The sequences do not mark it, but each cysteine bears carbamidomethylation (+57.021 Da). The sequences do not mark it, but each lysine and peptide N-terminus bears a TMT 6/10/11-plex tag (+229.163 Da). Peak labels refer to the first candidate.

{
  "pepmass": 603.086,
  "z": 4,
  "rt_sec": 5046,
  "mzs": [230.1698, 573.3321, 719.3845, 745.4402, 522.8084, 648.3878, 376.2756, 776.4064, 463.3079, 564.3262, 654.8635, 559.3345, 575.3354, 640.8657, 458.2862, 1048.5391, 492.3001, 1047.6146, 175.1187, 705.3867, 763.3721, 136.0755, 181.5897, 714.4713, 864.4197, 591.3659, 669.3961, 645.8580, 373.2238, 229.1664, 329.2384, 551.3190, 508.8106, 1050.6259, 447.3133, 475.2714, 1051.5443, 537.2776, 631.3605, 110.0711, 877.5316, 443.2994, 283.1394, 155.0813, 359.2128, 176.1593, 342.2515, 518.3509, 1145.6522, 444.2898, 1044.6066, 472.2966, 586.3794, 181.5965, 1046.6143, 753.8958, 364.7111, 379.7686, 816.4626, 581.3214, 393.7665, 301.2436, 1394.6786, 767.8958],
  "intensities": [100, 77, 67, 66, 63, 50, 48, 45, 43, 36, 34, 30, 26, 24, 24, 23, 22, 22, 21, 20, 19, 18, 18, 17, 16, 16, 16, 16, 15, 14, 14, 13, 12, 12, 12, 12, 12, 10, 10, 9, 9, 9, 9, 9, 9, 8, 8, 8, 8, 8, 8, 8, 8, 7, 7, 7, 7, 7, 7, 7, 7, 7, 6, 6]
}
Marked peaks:
imm Y 136.0755
internal PG 155.0813
cleaved tag 230.1698
internal PGQ 283.1394
y5-NH3++ 364.7111
y5++ 373.2238
y1 376.2756
b3++ 393.7665
b4++ 458.2862
y2 463.3079
b5++ 522.8084
b6-H2O++ 564.3262
b6++ 573.3321
y3 591.3659
y4-NH3 631.3605
b7-H2O++ 645.8580
y4 648.3878
b7++ 654.8635
b8++ 719.3845
y5 745.4402
b9-NH3++ 767.8958
b9++ 776.4064
b5 1044.6066
b6 1145.6522
Assignment: KQAEETYENIPGQSK
Match confidence: 99%
Modified residues: only the fixed ones | Elemental formula: C97[13C]12H176N23[15N]3O34 | Backbone bonds with an ion: 12 of 14 | Precursor neutral mass: 2408.315 Da | Order not fixed by the main ion series: K1-A3

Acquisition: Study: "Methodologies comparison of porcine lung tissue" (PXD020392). Organism of origin: Sus scrofa domesticus. Proteolytic enzyme: trypsin. Instrument = Orbitrap Fusion Lumos; fragmentation = HCD.